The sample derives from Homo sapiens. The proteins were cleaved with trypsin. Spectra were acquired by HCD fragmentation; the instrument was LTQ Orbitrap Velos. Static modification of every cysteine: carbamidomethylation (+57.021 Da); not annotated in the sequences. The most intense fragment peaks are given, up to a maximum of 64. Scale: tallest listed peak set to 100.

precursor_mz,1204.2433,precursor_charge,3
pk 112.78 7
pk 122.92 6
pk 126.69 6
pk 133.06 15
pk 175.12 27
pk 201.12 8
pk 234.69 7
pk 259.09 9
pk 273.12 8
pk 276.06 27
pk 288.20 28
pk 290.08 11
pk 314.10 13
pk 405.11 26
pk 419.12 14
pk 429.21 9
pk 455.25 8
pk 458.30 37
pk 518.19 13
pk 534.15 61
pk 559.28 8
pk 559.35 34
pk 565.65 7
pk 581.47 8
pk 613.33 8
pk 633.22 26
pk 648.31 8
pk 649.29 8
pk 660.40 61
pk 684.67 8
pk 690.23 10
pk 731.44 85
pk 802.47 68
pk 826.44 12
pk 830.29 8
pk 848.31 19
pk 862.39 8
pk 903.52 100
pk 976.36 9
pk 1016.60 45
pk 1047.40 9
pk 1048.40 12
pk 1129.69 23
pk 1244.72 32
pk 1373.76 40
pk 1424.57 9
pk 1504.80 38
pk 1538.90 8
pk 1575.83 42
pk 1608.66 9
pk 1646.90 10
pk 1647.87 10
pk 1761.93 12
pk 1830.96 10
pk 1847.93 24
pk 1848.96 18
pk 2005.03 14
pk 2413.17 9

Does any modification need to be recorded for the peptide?
None.

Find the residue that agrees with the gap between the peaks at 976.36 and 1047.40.
The residue matching the gap of 71.04 is alanine (A), residue mass 71.04.

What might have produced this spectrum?
DCEEVGSAGAAYAAAALGVSNAAMEDLLTAATTGILR
ID confidence: very high, 99%
Not ruled out: -

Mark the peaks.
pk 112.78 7 [?]
pk 122.92 6 [?]
pk 126.69 6 [?]
pk 133.06 15 [?]
pk 175.12 27 [y1]
pk 201.12 8 [?]
pk 234.69 7 [?]
pk 259.09 9 [internal-EE]
pk 273.12 8 [internal-SNA]
pk 276.06 27 [b2]
pk 288.20 28 [y2]
pk 290.08 11 [internal-CE]
pk 314.10 13 [?]
pk 405.11 26 [b3]
pk 419.12 14 [internal-CEE]
pk 429.21 9 [?]
pk 455.25 8 [?]
pk 458.30 37 [y4]
pk 518.19 13 [internal-CEEV]
pk 534.15 61 [b4]
pk 559.28 8 [?]
pk 559.35 34 [y5]
pk 565.65 7 [?]
pk 581.47 8 [?]
pk 613.33 8 [?]
pk 633.22 26 [b5]
pk 648.31 8 [?]
pk 649.29 8 [?]
pk 660.40 61 [y6]
pk 684.67 8 [?]
pk 690.23 10 [b6]
pk 731.44 85 [y7]
pk 802.47 68 [y8]
pk 826.44 12 [?]
pk 830.29 8 [b8-H2O]
pk 848.31 19 [b8]
pk 862.39 8 [?]
pk 903.52 100 [y9]
pk 976.36 9 [b10]
pk 1016.60 45 [y10]
pk 1047.40 9 [b11]
pk 1048.40 12 [?]
pk 1129.69 23 [y11]
pk 1244.72 32 [y12]
pk 1373.76 40 [y13]
pk 1424.57 9 [?]
pk 1504.80 38 [y14]
pk 1538.90 8 [?]
pk 1575.83 42 [y15]
pk 1608.66 9 [?]
pk 1646.90 10 [?]
pk 1647.87 10 [?]
pk 1761.93 12 [?]
pk 1830.96 10 [?]
pk 1847.93 24 [y18]
pk 1848.96 18 [?]
pk 2005.03 14 [?]
pk 2413.17 9 [?]

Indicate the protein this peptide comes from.
Germinal-center associated nuclear protein (MCM3AP, O60318), residues 1095 to 1131.